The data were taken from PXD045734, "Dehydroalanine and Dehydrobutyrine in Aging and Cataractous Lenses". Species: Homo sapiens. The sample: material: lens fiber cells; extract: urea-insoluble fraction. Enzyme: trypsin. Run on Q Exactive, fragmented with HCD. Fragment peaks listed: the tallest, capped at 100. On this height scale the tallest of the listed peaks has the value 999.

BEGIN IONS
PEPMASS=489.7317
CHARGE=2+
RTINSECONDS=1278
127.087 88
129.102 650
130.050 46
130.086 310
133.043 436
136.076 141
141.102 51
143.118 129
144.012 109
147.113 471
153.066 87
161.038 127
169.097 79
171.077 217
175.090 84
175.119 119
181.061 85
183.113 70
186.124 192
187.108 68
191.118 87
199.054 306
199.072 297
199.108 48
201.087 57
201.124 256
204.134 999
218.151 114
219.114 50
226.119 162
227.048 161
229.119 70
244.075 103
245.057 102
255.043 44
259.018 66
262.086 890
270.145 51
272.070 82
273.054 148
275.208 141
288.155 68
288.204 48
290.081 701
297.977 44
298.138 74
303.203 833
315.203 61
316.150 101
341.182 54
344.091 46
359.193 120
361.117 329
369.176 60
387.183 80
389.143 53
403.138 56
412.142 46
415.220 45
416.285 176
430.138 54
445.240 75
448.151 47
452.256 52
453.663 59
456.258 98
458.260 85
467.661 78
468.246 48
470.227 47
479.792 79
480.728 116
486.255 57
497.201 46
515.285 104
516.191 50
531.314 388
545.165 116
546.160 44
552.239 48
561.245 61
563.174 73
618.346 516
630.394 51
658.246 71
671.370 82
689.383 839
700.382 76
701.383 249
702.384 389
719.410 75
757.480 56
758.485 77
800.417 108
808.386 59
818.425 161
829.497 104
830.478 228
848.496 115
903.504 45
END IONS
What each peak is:
| m/z | ion |
|---|---|
| 147.113 | y1 +K |
| 204.134 | y2 +G |
| 303.203 | y3 +V |
| 416.285 | y4 +I |
| 531.314 | y5 +N(+0.98) |
| 618.346 | y6 +S |
| 689.383 | y7 +A |
| 818.425 | y8 +E |
| 290.081 | b2 +C(+57.02)E |
| 361.117 | b3 +A |
| 448.151 | b4 +S |
| 563.174 | b5 +N(+0.98) |
| 129.102 | y1-H2O |
| 130.086 | y1-NH3 |
| 186.124 | y2-H2O |
| 187.108 | y2-NH3 |
| 671.370 | y7-H2O |
| 800.417 | y8-H2O |
| 272.070 | b2-H2O |
| 430.138 | b4-H2O |
| 545.165 | b5-H2O |
| 658.246 | b6-H2O |
| 133.043 | a1 |
| 262.086 | a2 |
| 480.728 | parent-H2O 2+ |
| 201.087 | internal-EA |
| 201.124 | internal-N(+0.98)I-CO |
| 229.119 | internal-N(+0.98)I |
| 298.138 | internal-SN(+0.98)I-H2O |
| 316.150 | internal-SN(+0.98)I |
| 415.220 | internal-SN(+0.98)IV |
Candidates, best first:
1. C(+57.02)EASN(+0.98)IVGK (99%)
Formula: C39H67N11O16S
Calculated monoisotopic mass: 977.4488 Da
Error: +0.1 ppm
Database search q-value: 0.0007
Protein: Cell adhesion molecule 1 (CADM1, Q9BY67)
Position in protein: 313-321
Precursor neutral mass: 977.449 Da